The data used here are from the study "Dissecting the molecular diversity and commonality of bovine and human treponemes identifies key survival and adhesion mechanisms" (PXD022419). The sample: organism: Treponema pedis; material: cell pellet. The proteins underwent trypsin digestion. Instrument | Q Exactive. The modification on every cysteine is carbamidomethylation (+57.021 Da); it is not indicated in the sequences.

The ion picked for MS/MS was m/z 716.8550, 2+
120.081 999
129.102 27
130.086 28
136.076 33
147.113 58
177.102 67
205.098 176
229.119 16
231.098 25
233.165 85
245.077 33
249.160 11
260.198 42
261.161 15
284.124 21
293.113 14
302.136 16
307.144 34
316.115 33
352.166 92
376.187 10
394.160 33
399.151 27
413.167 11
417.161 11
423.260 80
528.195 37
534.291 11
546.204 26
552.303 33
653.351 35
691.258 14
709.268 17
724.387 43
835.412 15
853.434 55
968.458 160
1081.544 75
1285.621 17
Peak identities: 147.113 y1; 260.198 y2; 423.260 y3; 552.303 y4; 653.351 y5; 724.387 y6; 853.434 y7; 968.458 y8; 1081.544 y9; 1285.621 y11; 205.098 b2; 352.166 b3; 129.102 y1-H2O; 130.086 y1-NH3; 534.291 y4-H2O; 177.102 a2; 229.119 internal-ID; 231.098 internal-TE; 233.165 internal-FI-CO; 245.077 internal-DE; 261.161 internal-FI; 284.124 internal-EAT-H2O; 293.113 internal-EY; 302.136 internal-EAT; 316.115 internal-DEA; 376.187 internal-FID; 394.160 internal-TEY; 417.161 internal-DEAT; 120.081 F immonium; 136.076 Y immonium
Top candidate: FGFIDEATEYLK (confidence 99%)
Modified residues: none
Elemental formula: C68H97N13O21
Calculated monoisotopic mass: 1431.6922 Da
Precursor mass error: +2.3 ppm
Cleavages seen: 11 of 11
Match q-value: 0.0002
Precursor neutral mass: 1431.695 Da
Order taken from the database: none